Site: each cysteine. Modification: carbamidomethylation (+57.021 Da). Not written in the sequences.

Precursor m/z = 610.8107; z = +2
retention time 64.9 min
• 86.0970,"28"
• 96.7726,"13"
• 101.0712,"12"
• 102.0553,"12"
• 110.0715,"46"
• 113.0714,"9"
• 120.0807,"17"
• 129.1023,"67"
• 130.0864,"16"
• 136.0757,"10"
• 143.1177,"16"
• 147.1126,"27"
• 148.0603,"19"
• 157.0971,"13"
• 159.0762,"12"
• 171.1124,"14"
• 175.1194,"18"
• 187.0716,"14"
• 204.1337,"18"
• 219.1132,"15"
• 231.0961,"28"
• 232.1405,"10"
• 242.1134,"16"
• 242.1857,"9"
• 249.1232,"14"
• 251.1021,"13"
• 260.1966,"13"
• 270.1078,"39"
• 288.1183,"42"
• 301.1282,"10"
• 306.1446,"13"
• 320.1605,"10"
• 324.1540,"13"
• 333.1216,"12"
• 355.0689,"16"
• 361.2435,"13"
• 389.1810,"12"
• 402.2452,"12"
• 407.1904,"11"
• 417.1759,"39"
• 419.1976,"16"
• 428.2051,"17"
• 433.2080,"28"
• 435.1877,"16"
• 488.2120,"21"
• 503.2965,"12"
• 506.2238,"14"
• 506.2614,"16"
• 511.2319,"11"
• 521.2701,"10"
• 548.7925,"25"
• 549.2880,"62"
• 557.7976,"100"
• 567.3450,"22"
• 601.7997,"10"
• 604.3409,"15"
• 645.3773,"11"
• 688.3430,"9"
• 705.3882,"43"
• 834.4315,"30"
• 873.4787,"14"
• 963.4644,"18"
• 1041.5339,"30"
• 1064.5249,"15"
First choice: GVTEETTTGVAR (99%)
PTMs: none
Formula: C49H85N15O21
Precursor error: +2.0 ppm
Matched intensity: 20%
Measured neutral mass: 1219.607 Da
Peptide ends: one end was not made by the enzyme
Annotation:
| m/z | ion |
|---|---|
| 175.1194 | y(1) +R |
| 402.2452 | y(4) +GVA |
| 503.2965 | y(5) +T |
| 604.3409 | y(6) +T |
| 705.3882 | y(7) +T |
| 834.4315 | y(8) +E |
| 963.4644 | y(9) +E |
| 1064.5249 | y(10) +T |
| 157.0971 | b(2) +GV |
| 129.1023 | a(2) |
| 601.7997 | p-H2O(2+) |
| 102.0553 | immonium E |

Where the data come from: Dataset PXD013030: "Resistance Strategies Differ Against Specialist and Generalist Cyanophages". Experimental condition: organism: Synechococcus; treatment: cyanophage infection. The protease here was trypsin. Run on Q Exactive, fragmented with HCD.